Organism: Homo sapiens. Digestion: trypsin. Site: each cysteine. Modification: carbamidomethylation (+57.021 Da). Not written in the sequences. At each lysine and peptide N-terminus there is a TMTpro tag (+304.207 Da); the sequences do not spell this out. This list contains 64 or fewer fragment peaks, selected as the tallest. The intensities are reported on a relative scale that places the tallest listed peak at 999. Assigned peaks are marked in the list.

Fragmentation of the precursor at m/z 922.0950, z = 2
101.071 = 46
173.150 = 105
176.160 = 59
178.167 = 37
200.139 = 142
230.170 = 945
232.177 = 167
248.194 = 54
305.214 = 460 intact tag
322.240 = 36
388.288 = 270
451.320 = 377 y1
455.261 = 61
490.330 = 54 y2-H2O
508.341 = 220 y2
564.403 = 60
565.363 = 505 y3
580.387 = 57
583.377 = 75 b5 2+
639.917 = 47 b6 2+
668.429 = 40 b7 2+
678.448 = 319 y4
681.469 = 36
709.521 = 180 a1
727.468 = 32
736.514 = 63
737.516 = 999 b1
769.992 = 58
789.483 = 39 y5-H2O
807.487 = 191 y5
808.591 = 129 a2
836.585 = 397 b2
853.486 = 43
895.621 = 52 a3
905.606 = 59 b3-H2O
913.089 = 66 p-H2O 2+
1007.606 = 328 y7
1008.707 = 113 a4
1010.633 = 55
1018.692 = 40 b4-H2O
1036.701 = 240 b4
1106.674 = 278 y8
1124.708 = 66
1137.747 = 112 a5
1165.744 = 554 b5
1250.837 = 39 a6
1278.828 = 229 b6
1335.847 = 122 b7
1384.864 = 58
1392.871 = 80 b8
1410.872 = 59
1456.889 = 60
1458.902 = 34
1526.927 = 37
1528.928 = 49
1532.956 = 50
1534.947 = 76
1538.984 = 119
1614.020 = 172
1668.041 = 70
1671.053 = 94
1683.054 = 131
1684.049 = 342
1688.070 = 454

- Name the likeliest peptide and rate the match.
  KVSLELGGK
Conf.: near certain
Runners-up: nothing close

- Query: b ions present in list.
  b1, b2, b4, b5, b6, b7 and b8.

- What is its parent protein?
  Cytosolic 10-formyltetrahydrofolate dehydrogenase (ALDH1L1, O75891), residues 669 to 677 (other genes whose proteins hold it: 1).

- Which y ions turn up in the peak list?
  y1, y2, y3, y4, y5, y7 and y8.